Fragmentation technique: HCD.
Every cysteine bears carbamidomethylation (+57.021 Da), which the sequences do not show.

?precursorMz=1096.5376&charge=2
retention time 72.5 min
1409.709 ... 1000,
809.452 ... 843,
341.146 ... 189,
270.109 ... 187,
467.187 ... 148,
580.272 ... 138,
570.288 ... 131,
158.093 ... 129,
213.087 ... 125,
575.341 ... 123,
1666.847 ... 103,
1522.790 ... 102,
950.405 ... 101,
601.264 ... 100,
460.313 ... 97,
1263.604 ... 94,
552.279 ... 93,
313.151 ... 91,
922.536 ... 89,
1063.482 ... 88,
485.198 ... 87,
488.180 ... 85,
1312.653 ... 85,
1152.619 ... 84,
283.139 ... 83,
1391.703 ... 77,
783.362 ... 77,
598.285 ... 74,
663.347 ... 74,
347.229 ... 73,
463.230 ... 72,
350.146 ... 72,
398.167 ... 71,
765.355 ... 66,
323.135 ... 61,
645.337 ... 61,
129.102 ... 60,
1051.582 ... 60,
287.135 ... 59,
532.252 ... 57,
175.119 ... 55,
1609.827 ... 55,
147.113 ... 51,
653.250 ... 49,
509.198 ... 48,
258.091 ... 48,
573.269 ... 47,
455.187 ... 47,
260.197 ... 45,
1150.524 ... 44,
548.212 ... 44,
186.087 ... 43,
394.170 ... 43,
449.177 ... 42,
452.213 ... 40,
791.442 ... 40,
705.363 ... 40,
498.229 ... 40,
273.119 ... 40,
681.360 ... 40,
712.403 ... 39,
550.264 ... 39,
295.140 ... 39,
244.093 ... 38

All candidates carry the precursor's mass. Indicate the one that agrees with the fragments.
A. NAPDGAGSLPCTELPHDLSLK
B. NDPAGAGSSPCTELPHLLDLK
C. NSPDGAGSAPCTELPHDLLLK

Option: A; peptide: NAPDGAGSLPCTELPHDLSLK. Match counts for b and y ions: 21 for A, 7 for B and 2 for C.

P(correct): 0.99
Explained peaks: 1409.709: y12, 809.452: y7, 341.146: APDG internal, 270.109: PDG internal, 158.093: a2, 213.087: PD internal, 575.341: y5, 1666.847: y15, 1522.790: y13, 601.264: PCTEL internal, 460.313: y4, 922.536: y8, 485.198: PDGAGS internal, 488.180: PCTE internal, 1312.653: y11, 1152.619: y10, 283.139: b3, 1391.703: y12-H2O, 783.362: b9, 663.347: PHDLSL internal, 347.229: y3, 463.230: LPHD internal, 350.146: PHD internal, 398.167: b4, 765.355: b9-H2O, 129.102: y1-H2O, 1051.582: y9, 1609.827: y14, 147.113: y1, 653.250: b8-NH3, 509.198: b6-NH3, 258.091: PC internal, 455.187: b5, 260.197: y2, 186.087: b2, 791.442: y7-H2O, 705.363: y12++, 273.119: GAGS internal, 712.403: y6, 550.264: PHDLS internal, 244.093: DGA internal